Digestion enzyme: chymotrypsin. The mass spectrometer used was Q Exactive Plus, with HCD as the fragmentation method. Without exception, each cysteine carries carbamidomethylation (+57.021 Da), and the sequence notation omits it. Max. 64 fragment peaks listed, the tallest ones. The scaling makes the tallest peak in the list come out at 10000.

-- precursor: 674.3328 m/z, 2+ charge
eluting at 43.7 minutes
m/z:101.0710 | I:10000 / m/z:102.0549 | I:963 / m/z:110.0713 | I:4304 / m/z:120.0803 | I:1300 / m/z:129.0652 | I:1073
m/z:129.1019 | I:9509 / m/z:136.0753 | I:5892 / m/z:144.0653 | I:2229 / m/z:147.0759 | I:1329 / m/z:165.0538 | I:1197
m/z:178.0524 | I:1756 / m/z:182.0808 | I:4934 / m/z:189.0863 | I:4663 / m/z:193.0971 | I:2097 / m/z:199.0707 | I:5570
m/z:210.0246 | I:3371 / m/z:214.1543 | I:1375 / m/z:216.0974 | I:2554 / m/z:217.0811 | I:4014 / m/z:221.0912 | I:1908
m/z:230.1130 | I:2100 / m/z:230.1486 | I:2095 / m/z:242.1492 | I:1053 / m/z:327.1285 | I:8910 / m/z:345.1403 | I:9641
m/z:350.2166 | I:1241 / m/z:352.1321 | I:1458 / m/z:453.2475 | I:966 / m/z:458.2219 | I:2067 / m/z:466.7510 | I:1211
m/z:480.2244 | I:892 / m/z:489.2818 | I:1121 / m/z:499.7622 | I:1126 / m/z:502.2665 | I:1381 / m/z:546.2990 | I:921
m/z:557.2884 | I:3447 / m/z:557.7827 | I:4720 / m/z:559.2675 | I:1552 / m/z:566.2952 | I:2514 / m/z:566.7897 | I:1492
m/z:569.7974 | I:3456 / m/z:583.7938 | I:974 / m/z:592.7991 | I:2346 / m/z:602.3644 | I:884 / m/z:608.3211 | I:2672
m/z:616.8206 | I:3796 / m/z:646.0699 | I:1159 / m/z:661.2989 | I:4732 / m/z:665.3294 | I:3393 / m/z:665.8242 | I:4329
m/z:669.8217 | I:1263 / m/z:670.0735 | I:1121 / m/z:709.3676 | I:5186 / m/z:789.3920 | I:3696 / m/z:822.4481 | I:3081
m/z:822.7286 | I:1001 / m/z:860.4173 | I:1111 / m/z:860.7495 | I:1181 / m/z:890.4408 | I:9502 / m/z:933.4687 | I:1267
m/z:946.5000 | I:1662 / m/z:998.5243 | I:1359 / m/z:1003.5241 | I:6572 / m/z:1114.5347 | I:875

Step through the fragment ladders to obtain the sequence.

The 2+ precursor at m/z 674.3328 corresponds to a neutral mass of 1346.651 Da.

y series from the C-terminal end, starting value H2O + H+ (19.018):
y1 182.0808: +163.0630 = Y
y? 661.2989: +479.2181 = a gap, left open
y? 789.3920: +128.0931 = K
y? 890.4408: +101.0488 = T
Final y -> MH+: 457.22 = a gap, left open

For the b series, read from the N-terminus and start from a proton (1.007):
b2 217.0811: +216.0738 = a gap that may be D + T, or E + S (this step gives no order)
b3 345.1403: +128.0592 = Q
b4 458.2219: +113.0816 = L/I
b5 559.2675: +101.0456 = T
b? 946.5000: +387.2325 = a gap, left open
b? 1003.5241: +57.0241 = G
Whole peptide (MH+, less water) minus the last b ion: 326.12 = tentatively Y + Y

Across the two ladders, b 946.5000 to the complement of y 661.2989: 259.13 = a gap that may be K + M (this step gives no order)
Across the two ladders, b 1003.5241 to the complement of y 182.0808: 163.06 = Y

Combined: <gap 216.0738>QLTK<gap 259.13>GYY. These steps give only the mass of each gap. L is written for L/I.

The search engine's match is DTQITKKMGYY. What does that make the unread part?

DT weighs 216.075, for the gap of 216.0738.
KM weighs 259.135, for the gap of 259.13.
Its calculated mass is 1346.654 Da, and the precursor gives 1346.651.

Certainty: 0.99
Peak labels:
immonium Q: 101.0710
immonium Y: 136.0753
y1: 182.0808
a2: 189.0863
internal GY-CO: 193.0971
b2-H2O: 199.0707
internal QI-CO: 214.1543
b2: 217.0811
internal GY: 221.0912
internal TQ: 230.1130
internal TK: 230.1486
internal QI: 242.1492
b3-H2O: 327.1285
b3: 345.1403
internal MGY: 352.1321
b4: 458.2219
internal KMGY: 480.2244
internal TKKM: 489.2818
b9++: 502.2665
y9-H2O++: 557.2884
y9-NH3++: 557.7827
b5: 559.2675
y9++: 566.2952
b10++: 583.7938
y10++: 616.8206
y5: 661.2989
prec-H2O++: 665.3294
prec-NH3++: 665.8242
y6: 789.3920
y7: 890.4408
b8: 946.5000
b9: 1003.5241